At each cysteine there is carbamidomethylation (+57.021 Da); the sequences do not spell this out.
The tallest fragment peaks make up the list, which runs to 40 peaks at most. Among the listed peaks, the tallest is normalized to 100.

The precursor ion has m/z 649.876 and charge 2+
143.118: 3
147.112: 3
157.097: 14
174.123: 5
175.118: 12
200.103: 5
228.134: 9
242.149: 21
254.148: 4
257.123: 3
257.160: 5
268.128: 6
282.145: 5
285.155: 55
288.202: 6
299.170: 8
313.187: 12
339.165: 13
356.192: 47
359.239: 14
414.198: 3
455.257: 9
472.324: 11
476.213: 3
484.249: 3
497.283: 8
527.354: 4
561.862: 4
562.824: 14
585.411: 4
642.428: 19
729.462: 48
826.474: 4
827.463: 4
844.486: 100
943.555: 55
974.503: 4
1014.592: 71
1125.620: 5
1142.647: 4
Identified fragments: 175.118 = y1+, 288.202 = y2+, 359.239 = y3+, 472.324 = y4+, 585.411 = y5+, 642.428 = y6+, 729.462 = y7+, 844.486 = y8+, 943.555 = y9+, 1014.592 = y10+, 1142.647 = y11+, 157.097 = b1+, 285.155 = b2+, 356.192 = b3+, 455.257 = b4+, 826.474 = y8-H2O+, 827.463 = y8-NH3+, 1125.620 = y11-NH3+, 562.824 = y11-H2O++, 268.128 = b2-NH3+, 339.165 = b3-NH3+, 257.160 = a2+, 200.103 = QA internal, 299.170 = QAV internal, 414.198 = QAVD internal
Best hit: [Carbamyl]-LQAVDSGLIALR
Certainty: 99%
Runners-up: nothing close
Mods: carbamylation on the N-terminus; Theoretical neutral mass: 1297.7354 Da; Cleavages seen: 11 of 11; Protein match: Structural maintenance of chromosomes protein 5 (SMC5, Q8IY18); Residues: 666-677; Protein's organism: Homo sapiens; Order taken from the database: none

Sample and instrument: Organism(s): Homo sapiens. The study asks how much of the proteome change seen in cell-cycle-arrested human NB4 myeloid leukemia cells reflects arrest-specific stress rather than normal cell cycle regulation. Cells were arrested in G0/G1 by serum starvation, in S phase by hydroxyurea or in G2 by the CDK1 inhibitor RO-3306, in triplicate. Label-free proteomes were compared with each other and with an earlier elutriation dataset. Sample conditions: strain: NB4; material: cells; medium: RPMI-1640; method: label-free nanoLC-MS/MS, Q Exactive, Top10 HCD. The sample was digested using trypsin. Frag. method: HCD.